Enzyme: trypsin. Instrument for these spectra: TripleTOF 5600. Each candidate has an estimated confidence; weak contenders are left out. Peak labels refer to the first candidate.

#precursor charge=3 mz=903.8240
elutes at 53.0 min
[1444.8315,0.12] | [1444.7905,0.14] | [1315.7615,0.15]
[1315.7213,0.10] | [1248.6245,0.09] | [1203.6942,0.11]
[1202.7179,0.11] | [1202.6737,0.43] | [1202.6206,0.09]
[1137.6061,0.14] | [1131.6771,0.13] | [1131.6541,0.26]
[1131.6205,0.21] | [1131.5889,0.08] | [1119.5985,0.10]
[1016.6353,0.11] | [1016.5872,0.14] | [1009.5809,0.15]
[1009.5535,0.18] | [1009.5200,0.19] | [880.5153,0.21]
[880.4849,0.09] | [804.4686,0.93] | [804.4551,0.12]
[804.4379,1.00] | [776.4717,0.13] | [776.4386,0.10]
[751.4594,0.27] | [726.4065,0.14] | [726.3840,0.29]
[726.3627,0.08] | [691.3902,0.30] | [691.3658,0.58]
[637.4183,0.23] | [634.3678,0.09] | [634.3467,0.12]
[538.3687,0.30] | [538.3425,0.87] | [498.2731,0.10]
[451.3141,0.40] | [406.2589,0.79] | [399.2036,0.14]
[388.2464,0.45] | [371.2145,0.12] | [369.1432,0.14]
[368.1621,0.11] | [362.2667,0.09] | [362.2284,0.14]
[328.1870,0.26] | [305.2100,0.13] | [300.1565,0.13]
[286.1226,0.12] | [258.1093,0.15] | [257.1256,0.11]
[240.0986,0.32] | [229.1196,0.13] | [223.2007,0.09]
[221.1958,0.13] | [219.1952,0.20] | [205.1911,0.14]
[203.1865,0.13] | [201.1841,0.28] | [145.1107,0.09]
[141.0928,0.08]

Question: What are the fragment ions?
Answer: 286.1226 [int(PMG)], 300.1565 [int(LDA)], 305.2100 [cleaved tag], 328.1870 [int(VLD)], 399.2036 [int(PMGI)], 406.2589 [b1], 451.3141 [y1], 498.2731 [int(PMGIV)], 538.3425 [y2], 634.3467 [b3], 637.4183 [y3], 691.3658 [b4], 751.4594 [y4], 804.4551 [b5], 880.5153 [y5], 1009.5535 [y6], 1119.5985 [y7-H2O], 1131.6541 [b8], 1137.6061 [y7], 1202.6737 [b9], 1248.6245 [y8-NH3], 1315.7615 [b10], 1444.7905 [b11]

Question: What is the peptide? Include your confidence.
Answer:
1. (+304.21)-TPMGIVLDALEQQEENVSK(+304.21) 0.99